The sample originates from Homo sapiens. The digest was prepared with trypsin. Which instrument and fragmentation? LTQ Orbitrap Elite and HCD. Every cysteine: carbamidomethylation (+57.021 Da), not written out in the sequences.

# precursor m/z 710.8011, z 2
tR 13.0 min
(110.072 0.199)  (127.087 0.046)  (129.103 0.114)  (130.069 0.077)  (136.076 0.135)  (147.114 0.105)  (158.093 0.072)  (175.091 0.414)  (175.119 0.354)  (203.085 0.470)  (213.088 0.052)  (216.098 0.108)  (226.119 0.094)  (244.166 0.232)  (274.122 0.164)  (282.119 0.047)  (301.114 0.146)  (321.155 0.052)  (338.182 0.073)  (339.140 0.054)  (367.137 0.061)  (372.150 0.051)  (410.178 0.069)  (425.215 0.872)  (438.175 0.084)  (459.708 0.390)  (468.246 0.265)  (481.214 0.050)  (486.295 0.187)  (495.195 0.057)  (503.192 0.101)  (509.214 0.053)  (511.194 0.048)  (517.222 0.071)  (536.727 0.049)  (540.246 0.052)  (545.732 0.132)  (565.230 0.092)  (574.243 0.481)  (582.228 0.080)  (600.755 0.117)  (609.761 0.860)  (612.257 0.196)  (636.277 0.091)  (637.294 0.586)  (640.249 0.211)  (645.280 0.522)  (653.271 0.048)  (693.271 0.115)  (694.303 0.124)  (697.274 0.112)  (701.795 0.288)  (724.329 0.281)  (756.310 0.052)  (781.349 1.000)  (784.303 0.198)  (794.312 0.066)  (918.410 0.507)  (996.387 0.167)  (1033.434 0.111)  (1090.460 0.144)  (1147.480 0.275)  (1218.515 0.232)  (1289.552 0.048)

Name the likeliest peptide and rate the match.
MAAGGDHGSPDSYR
Certainty: 99%

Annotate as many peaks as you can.
m/z 175.119: y1
m/z 338.182: y2
m/z 425.215: y3
m/z 540.246: y4
m/z 637.294: y5
m/z 724.329: y6
m/z 781.349: y7
m/z 918.410: y8
m/z 459.708: y8++
m/z 1033.434: y9
m/z 517.222: y9++
m/z 1090.460: y10
m/z 545.732: y10++
m/z 1147.480: y11
m/z 574.243: y11++
m/z 1218.515: y12
m/z 609.761: y12++
m/z 1289.552: y13
m/z 645.280: y13++
m/z 203.085: b2
m/z 274.122: b3
m/z 503.192: b6
m/z 640.249: b7
m/z 697.274: b8
m/z 784.303: b9
m/z 996.387: b11
m/z 158.093: y1-NH3
m/z 321.155: y2-NH3
m/z 536.727: y10-H2O++
m/z 600.755: y12-H2O++
m/z 636.277: y13-H2O++
m/z 175.091: a2
m/z 612.257: a7
m/z 756.310: a9
m/z 701.795: parent-H2O++
m/z 213.088: internal PD
m/z 282.119: internal HGS
m/z 301.114: internal AGGD
m/z 367.137: internal GGDH
m/z 110.072: immonium H
m/z 136.076: immonium Y

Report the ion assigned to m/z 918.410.
mz=918.410; ion=y8; description=the last 8 residues (HGSPDSYR), charge 1+

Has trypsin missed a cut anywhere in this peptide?
The peptide contains none.

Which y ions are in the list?
y1, y2, y3, y4, y5, y6, y7, y8, y9, y10, y11, y12 and y13.